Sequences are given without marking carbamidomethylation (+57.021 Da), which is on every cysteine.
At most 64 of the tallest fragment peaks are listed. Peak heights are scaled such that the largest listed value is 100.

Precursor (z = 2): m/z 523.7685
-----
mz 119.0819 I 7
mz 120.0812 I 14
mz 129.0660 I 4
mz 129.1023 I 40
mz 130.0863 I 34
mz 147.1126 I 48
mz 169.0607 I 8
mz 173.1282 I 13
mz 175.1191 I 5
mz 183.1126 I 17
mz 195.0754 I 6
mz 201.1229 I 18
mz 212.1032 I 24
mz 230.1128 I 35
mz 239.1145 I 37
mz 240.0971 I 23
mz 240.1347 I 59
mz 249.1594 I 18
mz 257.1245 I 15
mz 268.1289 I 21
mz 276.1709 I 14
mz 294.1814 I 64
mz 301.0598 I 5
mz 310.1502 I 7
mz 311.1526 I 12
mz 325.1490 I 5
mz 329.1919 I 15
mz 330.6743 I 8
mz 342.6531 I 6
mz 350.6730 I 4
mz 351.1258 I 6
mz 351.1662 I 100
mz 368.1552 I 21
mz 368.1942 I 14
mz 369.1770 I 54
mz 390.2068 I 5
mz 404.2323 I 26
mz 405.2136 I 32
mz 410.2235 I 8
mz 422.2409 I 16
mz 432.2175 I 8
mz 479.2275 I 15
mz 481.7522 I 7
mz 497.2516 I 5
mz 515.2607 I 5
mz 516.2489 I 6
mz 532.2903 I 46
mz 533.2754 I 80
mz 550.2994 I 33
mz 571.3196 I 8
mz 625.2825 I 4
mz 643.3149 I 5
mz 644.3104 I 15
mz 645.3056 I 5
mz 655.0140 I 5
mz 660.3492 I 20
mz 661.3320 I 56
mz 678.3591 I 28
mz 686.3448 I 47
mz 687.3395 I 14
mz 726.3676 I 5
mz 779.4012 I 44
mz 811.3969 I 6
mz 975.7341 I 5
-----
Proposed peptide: (pyro)-QGVTQQQFK 0.99
Modifications: cyclisation to pyroglutamate on the N-terminus | Intensity explained: 72% | Bonds covered: 7 of 8 | Source protein: Proteasome activator complex subunit 4 (PSME4, Q14997) | Protein positions: 1017-1025 | Protein's organism: Homo sapiens | Residues whose order the peaks leave open: Q1-G2
Identified fragments: imm(F) (120.0812) | y1-H2O (129.1023) | y1-NH3 (130.0863) | y1 (147.1126) | b2 (169.0607) | internal VT-CO (173.1282) | internal VT-H2O (183.1126) | internal VT (201.1229) | internal TQ-H2O (212.1032) | internal TQ (230.1128) | a3 (240.1347) | internal QQ (257.1245) | b3 (268.1289) | y2-H2O (276.1709) | y2 (294.1814) | b4-H2O (351.1662) | b4 (369.1770) | y6(2+) (390.2068) | y3-H2O (404.2323) | y3-NH3 (405.2136) | y3 (422.2409) | b5-H2O (479.2275) | y4-H2O (532.2903) | y4-NH3 (533.2754) | y4 (550.2994) | y5-NH3 (661.3320) | y5 (678.3591) | y6 (779.4012)

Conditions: The sample derives from Homo sapiens. Cleavage enzyme: trypsin. Precursors were fragmented using HCD.